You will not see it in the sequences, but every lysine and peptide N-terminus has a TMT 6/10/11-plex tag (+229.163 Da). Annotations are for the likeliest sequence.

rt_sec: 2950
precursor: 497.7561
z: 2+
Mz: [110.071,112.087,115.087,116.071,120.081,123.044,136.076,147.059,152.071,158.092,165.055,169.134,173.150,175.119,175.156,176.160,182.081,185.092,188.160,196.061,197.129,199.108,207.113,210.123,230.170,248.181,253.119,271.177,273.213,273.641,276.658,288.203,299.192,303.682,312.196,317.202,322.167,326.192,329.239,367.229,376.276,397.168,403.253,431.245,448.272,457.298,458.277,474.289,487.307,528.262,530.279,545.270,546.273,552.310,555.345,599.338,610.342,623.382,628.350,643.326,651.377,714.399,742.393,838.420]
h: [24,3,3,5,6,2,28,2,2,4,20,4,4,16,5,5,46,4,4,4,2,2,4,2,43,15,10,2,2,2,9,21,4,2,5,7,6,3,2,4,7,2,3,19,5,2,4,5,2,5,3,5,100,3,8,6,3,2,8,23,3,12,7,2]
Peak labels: {"y1 +Y": 182.081, "y2 +A": 253.119, "b1 +S": 317.202, "b2 +N": 431.245, "b3 +D": 546.273, "b4 +P": 643.326, "b5 +V": 742.393, "b3-H2O": 528.262, "a2": 403.253, "a5": 714.399, "int(PV-CO)": 169.134, "int(PV)": 197.129, "Imm-Y": 136.076, "tag ion": 230.170}
Interpretation: SNDPVAY (99%)
Molecular formula: C41[13C]4H68N9[15N]O15
Theoretical neutral mass: 993.4970 Da
Mass error: +0.6 ppm
Explained intensity: 54%
Peptide ends: one end was not made by the enzyme
Order taken from the database: none

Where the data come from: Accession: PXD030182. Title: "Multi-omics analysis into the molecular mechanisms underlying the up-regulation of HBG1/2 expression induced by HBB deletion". Sample organism: Homo sapiens. The digestion used trypsin. Spectra were recorded on LTQ Orbitrap using HCD fragmentation.